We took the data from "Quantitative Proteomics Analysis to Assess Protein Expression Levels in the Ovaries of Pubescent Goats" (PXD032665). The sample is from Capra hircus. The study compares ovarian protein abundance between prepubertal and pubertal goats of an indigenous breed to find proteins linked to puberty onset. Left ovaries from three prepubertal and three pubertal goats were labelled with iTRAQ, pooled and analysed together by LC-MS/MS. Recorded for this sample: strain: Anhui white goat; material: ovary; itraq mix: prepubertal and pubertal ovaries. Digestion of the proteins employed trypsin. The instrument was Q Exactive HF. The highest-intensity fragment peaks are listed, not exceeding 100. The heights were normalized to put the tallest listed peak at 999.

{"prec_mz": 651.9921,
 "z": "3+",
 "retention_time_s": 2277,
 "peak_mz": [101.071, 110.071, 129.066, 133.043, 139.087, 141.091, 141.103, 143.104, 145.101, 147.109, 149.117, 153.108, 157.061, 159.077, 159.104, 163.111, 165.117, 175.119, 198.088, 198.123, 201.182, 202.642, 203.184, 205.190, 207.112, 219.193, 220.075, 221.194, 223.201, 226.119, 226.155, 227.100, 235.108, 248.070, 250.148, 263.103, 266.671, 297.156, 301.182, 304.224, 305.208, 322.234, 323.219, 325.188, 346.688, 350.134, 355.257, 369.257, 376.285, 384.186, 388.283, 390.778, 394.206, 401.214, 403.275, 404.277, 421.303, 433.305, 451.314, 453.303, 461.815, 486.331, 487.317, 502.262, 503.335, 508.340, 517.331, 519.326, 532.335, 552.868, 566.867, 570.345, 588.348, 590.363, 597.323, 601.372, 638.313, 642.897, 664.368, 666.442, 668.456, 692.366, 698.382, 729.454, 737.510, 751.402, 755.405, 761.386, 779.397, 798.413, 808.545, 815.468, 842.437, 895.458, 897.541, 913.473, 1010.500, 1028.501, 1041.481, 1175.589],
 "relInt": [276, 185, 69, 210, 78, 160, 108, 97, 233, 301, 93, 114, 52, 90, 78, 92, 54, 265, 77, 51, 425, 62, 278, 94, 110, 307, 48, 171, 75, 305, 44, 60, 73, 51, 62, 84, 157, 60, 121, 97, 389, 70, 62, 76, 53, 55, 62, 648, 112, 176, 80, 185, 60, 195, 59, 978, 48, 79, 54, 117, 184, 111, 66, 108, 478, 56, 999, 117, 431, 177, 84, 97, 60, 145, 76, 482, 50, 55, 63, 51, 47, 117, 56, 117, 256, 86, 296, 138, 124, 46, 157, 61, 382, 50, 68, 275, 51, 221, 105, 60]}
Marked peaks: 175.119 = y1 +R, 401.214 = y3 +PE, 502.262 = y4 +T, 698.382 = y6 +T[Dehydrated]L, 755.405 = y7 +G, 842.437 = y8 +S, 913.473 = y9 +A, 1028.501 = y10 +D, 404.277 = b1 +[iTRAQ8plex]-V, 532.335 = b2 +Q, 692.366 = b3 +C[Carbamidomethyl], 779.397 = b4 +S, 384.186 = y3-NH3, 895.458 = y9-H2O, 761.386 = b4-H2O, 376.285 = a1, 664.368 = a3, 751.402 = a4, 350.134 = internal-SFD, 101.071 = imm. Q, 133.043 = imm. C(cam)
Sequence: [iTRAQ8plex]-VQC[Carbamidomethyl]SFDASGT[Dehydrated]LTPER
Confidence: 80%
Runners-up: [iTRAQ8plex]-VQC[Carbamidomethyl]SFDASGTLT[Dehydrated]PER (confidence 5%)